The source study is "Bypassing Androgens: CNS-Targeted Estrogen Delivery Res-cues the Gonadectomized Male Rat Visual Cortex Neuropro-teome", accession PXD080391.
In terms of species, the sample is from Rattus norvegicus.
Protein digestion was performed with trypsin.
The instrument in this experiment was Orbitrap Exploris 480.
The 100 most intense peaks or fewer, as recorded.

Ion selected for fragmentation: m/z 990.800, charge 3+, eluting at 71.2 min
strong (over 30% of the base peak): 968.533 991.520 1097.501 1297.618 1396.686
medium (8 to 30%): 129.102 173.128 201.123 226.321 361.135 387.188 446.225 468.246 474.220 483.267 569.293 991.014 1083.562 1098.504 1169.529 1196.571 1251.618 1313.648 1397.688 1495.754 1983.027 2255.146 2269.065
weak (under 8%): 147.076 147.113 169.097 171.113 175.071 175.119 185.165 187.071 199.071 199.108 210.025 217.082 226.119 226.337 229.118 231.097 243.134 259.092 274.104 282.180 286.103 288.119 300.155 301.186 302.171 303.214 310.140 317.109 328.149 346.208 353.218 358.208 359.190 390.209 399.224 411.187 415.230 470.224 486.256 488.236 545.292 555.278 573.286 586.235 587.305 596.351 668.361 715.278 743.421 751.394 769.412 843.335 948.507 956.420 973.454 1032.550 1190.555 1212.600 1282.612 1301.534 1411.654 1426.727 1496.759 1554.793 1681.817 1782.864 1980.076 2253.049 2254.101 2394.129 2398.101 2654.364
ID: SSEGLVEPTEEEEQLTEDPQFLHQAK, 99%
Formula: C127H196N32O50
Theoretical neutral mass: 2969.3778 Da
Intensity explained: 31%
Protein: Synapse-associated protein 1 (Syap1, A6K2N4)
Ions assigned: [(968.533, "y8+"), (1313.648, "y11+"), (483.267, "y4+"), (446.225, "a5+"), (201.123, "y2-NH3+"), (361.135, "b4+"), (2269.065, "y19+"), (474.220, "b5+"), (1083.562, "y9+"), (129.102, "y1-H2O+"), (387.188, "int(SEGL)"), (175.071, "b2+"), (1426.727, "y12+"), (1212.600, "y10+"), (286.103, "b3-H2O+"), (715.278, "int(PTEEEE)"), (300.155, "int(EGL)"), (586.235, "int(PTEEE)"), (596.351, "y5+"), (743.421, "y6+"), (274.104, "int(SEG)"), (147.076, "a2+"), (346.208, "y3+"), (555.278, "b6-H2O+"), (1554.793, "y13+"), (310.140, "int(EPT-H2O)"), (573.286, "b6+"), (545.292, "a6+"), (399.224, "int(EGLV)"), (2398.101, "y20+"), (328.149, "int(EPT)"), (147.113, "y1+"), (1190.555, "y20-H2O++")]